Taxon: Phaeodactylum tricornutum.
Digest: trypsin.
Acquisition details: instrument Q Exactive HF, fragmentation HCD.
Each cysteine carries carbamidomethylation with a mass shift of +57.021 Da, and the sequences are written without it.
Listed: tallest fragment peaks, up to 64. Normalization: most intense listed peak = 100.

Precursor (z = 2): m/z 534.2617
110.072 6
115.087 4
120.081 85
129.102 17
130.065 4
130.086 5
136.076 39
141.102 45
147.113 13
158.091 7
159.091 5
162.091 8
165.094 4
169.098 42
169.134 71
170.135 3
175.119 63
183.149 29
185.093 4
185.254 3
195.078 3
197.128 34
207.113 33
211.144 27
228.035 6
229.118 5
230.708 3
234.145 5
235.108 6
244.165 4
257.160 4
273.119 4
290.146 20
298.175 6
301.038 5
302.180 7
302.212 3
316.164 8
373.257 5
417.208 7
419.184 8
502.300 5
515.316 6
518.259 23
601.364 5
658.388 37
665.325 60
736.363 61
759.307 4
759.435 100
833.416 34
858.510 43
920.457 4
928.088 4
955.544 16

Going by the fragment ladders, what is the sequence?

With a charge of 2+, the precursor at m/z 534.2617 amounts to 1066.509 Da as a neutral molecule.

y ions read from the C-terminal end; the starting point is water plus a proton (19.018):
y1 175.119: +156.101 = R
y2 290.146: +115.027 = D
y3 419.184: +129.038 = E
y4 518.259: +99.075 = V
y5 665.325: +147.066 = F
y6 736.363: +71.038 = A
y7 833.416: +97.053 = P
Final y -> MH+: 234.10 = a gap that could be A + Y, or F + S, or H + P

That gives (234.10 Da)PAFVEDR; these steps do not settle the rest.

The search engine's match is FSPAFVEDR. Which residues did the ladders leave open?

FS weighs 234.100, for the gap of 234.10.
Peptide mass: 1066.508 Da (calculated).

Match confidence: high, 99%
Peak identities: 175.119 [y1], 290.146 [y2], 419.184 [y3], 518.259 [y4], 665.325 [y5], 736.363 [y6], 833.416 [y7], 417.208 [y7++], 235.108 [b2], 158.091 [y1-NH3], 273.119 [y2-NH3], 207.113 [a2], 316.164 [internal PAF], 120.081 [imm F]